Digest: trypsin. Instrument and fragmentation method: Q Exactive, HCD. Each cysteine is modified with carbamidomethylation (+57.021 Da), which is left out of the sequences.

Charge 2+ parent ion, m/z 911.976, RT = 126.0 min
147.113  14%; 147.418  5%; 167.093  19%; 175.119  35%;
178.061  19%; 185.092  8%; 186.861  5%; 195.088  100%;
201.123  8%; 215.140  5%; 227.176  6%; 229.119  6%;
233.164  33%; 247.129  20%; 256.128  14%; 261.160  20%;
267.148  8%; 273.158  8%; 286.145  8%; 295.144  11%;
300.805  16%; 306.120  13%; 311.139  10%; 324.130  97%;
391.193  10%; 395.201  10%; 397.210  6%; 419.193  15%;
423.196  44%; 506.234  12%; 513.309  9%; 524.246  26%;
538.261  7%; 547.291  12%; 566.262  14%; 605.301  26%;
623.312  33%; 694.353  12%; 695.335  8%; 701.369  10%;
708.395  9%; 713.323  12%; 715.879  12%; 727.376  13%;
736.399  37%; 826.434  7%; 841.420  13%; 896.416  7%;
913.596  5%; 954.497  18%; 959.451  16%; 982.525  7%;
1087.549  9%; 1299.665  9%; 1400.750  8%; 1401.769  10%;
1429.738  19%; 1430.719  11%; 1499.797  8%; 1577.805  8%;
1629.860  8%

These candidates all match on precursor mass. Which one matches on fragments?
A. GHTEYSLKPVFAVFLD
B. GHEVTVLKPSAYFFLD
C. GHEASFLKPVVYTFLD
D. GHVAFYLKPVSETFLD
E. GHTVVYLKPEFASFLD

GHEVTVLKPSAYFFLD, choice B.

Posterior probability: 99%
Fragment matches: 167.093 is a2, 185.092 is int(PS), 195.088 is b2, 201.123 is int(VT), 229.119 is y2-H2O, 233.164 is int(FL-CO), 247.129 is y2, 256.128 is int(PSA), 261.160 is int(FL), 267.148 is int(FF-CO), 295.144 is int(FF), 306.120 is b3-H2O, 311.139 is int(YF), 324.130 is b3, 395.201 is a4, 419.193 is int(PSAY), 423.196 is b4, 506.234 is b5-H2O, 524.246 is b5, 566.262 is int(PSAYF), 605.301 is b6-H2O, 623.312 is b6, 736.399 is b7, 959.451 is y8, 1087.549 is y9, 1400.750 is y12, 1429.738 is b13, 1499.797 is y13